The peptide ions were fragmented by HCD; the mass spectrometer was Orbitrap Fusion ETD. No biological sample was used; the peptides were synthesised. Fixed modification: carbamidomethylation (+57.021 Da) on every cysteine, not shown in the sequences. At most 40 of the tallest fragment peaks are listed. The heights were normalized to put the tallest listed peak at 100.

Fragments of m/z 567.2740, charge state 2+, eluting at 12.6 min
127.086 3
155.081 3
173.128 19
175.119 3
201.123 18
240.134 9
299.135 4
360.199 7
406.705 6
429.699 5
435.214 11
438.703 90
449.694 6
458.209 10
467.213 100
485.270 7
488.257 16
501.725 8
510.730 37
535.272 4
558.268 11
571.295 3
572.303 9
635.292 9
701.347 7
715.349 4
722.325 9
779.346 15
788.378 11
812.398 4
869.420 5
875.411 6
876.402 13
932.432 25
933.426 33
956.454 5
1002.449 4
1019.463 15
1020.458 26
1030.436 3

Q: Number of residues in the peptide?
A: Peptide length = 12 residues.

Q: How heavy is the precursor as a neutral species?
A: 1132.533 Da [(m/z − 1.00728) × 2].

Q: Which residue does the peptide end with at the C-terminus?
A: It is arginine (R).

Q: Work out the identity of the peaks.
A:
175.119,y1
360.199,y3
488.257,y5
635.292,y6
722.325,y7
779.346,y8
876.402,y9
438.703,y9(2+)
933.426,y10
467.213,y10(2+)
1020.458,y11
510.730,y11(2+)
201.123,b2
571.295,y6-CH4SO
715.349,y8-CH4SO
812.398,y9-CH4SO
406.705,y9-CH4SO(2+)
429.699,y9-H2O(2+)
869.420,y10-CH4SO
435.214,y10-CH4SO(2+)
458.209,y10-H2O(2+)
956.454,y11-CH4SO
1002.449,y11-H2O
501.725,y11-H2O(2+)
240.134,b3-H2O
173.128,a2
535.272,prec-CH4SO(2+)
558.268,prec-H2O(2+)
127.086,int(GP-CO)
155.081,int(GP)
299.135,int(SGPG)

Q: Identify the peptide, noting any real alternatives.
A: ISGPGSM[Oxidation]GAGQR (0.99)
Likely also present: LSGSSESPSGPK (2+, m/z 566.78): y5 485.270, y6 572.303, y7 701.347, y8 788.378, y9 875.411, y10 932.432, y11 1019.463